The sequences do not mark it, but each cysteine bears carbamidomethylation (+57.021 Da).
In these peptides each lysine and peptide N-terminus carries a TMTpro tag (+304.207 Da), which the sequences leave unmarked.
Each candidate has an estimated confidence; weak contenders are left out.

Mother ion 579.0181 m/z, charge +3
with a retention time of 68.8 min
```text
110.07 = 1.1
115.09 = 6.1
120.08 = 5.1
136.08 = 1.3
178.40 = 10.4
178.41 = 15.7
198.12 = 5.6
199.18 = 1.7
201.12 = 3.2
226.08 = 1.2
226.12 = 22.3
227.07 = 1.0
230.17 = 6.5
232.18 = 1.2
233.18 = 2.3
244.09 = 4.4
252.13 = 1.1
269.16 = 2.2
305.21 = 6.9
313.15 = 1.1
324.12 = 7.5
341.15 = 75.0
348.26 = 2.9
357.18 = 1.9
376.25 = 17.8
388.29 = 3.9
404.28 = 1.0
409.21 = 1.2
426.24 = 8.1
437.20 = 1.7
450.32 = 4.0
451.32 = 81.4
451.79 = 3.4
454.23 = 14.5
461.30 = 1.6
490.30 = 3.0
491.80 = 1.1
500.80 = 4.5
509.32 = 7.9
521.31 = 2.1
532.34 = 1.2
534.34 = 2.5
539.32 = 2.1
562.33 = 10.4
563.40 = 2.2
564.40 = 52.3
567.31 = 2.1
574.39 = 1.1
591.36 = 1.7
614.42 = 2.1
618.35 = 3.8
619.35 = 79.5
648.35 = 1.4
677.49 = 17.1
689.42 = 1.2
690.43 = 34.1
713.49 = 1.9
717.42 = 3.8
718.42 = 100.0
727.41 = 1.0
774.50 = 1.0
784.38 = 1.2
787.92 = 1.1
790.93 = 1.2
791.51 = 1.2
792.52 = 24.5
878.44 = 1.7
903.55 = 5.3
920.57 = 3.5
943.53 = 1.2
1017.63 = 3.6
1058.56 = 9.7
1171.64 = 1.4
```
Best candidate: AWGVPQDLIK (0.99)
Modifications: only the fixed ones | Formula: C69[13C]14H133N15[15N]4O20 | Monoisotopic mass: 1734.0325 Da | Precursor mass error: -0.0 ppm | Explained intensity: 83% | Bonds covered: 9 of 9 | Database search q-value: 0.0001 | Protein: Deubiquitinating protein VCPIP1 (VCPIP1, Q96JH7) | Protein positions: 377-386 | Protein's organism: Homo sapiens | Precursor neutral mass: 1734.032 Da | Residues whose order the peaks leave open: none
Peak assignments: PQ-CO internal at 198.12, PQ internal at 226.12, QD internal at 244.09, intact tag at 305.21, PQD internal at 341.15, a1 at 348.26, QDL internal at 357.18, b1 at 376.25, y1 at 451.32, y5-H2O²⁺ at 451.79, PQDL internal at 454.23, y6-NH3²⁺ at 500.80, y6²⁺ at 509.32, a2 at 534.34, b2 at 562.33, y2 at 564.40, PQDLI internal at 567.31, a3 at 591.36, b3 at 619.35, y3 at 677.49, a4 at 690.43, b4 at 718.42, y4-H2O at 774.50, y4 at 792.52, y5-NH3 at 903.55, y5 at 920.57, b6 at 943.53, y6 at 1017.63, b7 at 1058.56, b8 at 1171.64

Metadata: Organism: Homo sapiens. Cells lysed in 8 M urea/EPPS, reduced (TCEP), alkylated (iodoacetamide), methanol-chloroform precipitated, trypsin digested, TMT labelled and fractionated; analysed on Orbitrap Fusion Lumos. Protease used: trypsin. Fragmentation was carried out by HCD, with Orbitrap Fusion Lumos as the instrument.